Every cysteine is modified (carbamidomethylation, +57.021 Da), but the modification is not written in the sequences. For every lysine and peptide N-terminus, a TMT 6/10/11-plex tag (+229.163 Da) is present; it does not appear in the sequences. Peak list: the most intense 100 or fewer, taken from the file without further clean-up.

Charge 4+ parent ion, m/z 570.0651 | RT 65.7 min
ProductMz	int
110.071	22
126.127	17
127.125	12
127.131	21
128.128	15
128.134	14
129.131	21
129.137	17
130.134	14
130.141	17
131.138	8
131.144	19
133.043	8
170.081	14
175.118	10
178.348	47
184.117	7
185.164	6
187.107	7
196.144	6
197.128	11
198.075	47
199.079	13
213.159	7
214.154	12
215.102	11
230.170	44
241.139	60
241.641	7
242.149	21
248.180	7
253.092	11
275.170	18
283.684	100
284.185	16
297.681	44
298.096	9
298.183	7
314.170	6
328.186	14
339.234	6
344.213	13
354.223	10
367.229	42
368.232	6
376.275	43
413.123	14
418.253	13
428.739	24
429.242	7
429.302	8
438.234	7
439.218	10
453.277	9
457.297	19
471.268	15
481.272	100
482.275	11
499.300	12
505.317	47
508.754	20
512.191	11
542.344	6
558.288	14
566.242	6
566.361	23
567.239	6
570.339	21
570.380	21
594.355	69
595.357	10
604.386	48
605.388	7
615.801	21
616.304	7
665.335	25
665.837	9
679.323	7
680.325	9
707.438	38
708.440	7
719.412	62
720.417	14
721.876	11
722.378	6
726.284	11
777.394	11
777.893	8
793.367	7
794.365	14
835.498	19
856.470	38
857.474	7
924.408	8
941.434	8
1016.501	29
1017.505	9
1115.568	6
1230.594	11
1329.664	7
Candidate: HNILQIVDVCHDVEK
Match confidence: 99%
Calculated monoisotopic mass: 2276.2353 Da; Precursor error: -1.7 ppm; Explained intensity: 73%; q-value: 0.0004; Measured neutral mass: 2276.231 Da; Order not shown by the fragments: none
Fragment matches: y1 (376.275), y2 (505.317), y3 (604.386), y4 (719.412), y5 (856.470), y5^2 (428.739), y6 (1016.501), y6^2 (508.754), y7 (1115.568), y7^2 (558.288), y8 (1230.594), y8^2 (615.801), y9 (1329.664), y9^2 (665.335), y10^2 (721.876), b1 (367.229), b1^2 (184.117), b2 (481.272), b2^2 (241.139), b3 (594.355), b3^2 (297.681), b4 (707.438), b4^2 (354.223), b5 (835.498), b5^2 (418.253), y11-NH3^2 (777.394), a1 (339.234), a2 (453.277), a3 (566.361), IV-CO internal (185.164), VD-CO internal (187.107), IV internal (213.159), LQ-CO internal (214.154), VD internal (215.102), LQ internal (242.149), HD internal (253.092), CH internal (298.096), VDV internal (314.170), IVD internal (328.186), CHD internal (413.123), DVCH internal (512.191), immonium H (110.071), immonium C(cam) (133.043), tag ion (230.170), reporter ion (126.127), reporter ion (127.125), reporter ion (127.131), reporter ion (128.128), reporter ion (128.134), reporter ion (129.131), reporter ion (129.137), reporter ion (130.134), reporter ion (130.141), reporter ion (131.138), reporter ion (131.144), b2^2 iso1 (241.641), b3^2 iso1 (298.183), b1 iso1 (368.232), y5^2 iso1 (429.242), b2 iso1 (482.275), b3 iso1 (595.357), y3 iso1 (605.388), y8^2 iso1 (616.304), y9^2 iso1 (665.837), b4 iso1 (708.440), y4 iso1 (720.417), y10^2 iso1 (722.378), y11-NH3^2 iso1 (777.893), y5 iso1 (857.474), y6 iso1 (1017.505)

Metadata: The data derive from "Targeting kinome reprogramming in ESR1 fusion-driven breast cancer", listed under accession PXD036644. Species in the dataset: Homo sapiens and Mus musculus. The enzyme used for digestion was trypsin. The spectra come from LTQ Orbitrap, and fragmentation was by HCD.